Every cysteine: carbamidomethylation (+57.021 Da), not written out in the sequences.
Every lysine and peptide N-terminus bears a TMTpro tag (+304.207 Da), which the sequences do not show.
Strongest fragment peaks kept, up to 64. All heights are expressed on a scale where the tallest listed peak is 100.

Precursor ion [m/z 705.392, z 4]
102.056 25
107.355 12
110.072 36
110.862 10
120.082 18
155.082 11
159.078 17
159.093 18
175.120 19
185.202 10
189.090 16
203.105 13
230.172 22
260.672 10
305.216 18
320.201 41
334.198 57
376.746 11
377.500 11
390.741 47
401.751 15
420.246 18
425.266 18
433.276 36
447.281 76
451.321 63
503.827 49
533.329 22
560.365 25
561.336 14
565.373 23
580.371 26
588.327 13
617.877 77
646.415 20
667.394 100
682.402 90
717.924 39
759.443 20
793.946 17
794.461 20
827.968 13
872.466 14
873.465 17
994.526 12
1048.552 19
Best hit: QPHILLLDEATSALDTESEK
Certainty: 99%
PTMs: only the fixed ones
Bond coverage: 11 of 19
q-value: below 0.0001
Neutral mass: 2817.539 Da
Assignments:
451.321  y1
580.371  y2
433.276  b1
667.394  b3
334.198  b3^2
390.741  b4^2
447.281  b5^2
503.827  b6^2
560.365  b7^2
617.877  b8^2
682.402  b9^2
717.924  b10^2
994.526  y6-H2O
759.443  b11-H2O^2
159.078  internal-SA
189.090  internal-TS
102.056  E immonium
110.072  H immonium
305.216  intact tag

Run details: Organism of origin: Mus musculus. Sample details: material: medial prefrontal cortex. The protein sample was treated with trypsin for digestion. What were the spectra measured on? Orbitrap Fusion Lumos.